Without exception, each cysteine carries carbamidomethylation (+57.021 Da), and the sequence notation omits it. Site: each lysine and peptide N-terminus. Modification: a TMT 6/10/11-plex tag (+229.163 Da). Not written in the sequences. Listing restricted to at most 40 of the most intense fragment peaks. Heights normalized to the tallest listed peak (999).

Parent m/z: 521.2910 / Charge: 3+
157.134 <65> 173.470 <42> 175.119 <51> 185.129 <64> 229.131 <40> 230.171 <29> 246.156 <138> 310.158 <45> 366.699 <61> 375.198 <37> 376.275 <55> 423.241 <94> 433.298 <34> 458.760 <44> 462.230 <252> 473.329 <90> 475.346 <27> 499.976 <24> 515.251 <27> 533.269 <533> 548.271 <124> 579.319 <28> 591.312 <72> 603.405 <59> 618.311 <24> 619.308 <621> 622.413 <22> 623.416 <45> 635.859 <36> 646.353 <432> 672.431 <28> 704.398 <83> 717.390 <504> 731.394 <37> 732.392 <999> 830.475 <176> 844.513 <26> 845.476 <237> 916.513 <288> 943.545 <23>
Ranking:
1) TCGALLALASEAR, probability 99%
Elemental formula: C63[13C]4H117N18[15N]O21S
Mass error: +1.0 ppm
Matched intensity: 84%
Bond coverage: 10 of 12
Protein match: Uncharacterized protein (CHLRE_10g432450v5, A0A2K3D9Y6)
Species: Chlamydomonas reinhardtii
Observed mass: 1560.851 Da
Peak labels:
- internal-AL-CO, 157.134
- y1, 175.119
- internal-AL, 185.129
- y2-NH3, 229.131
- tag ion, 230.171
- y2, 246.156
- y3, 375.198
- y4, 462.230
- y5, 533.269
- b3, 548.271
- a4, 591.312
- b4, 619.308
- y6, 646.353
- a5, 704.398
- y7, 717.390
- b5, 732.392
- y8, 830.475
- b6, 845.476
- b7, 916.513

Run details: The specimen is from Chlamydomonas reinhardtii. The sample: material: extracellular vesicles from culture medium. enzyme=trypsin. Peptides were fragmented with HCD and the spectra were recorded on Orbitrap Fusion.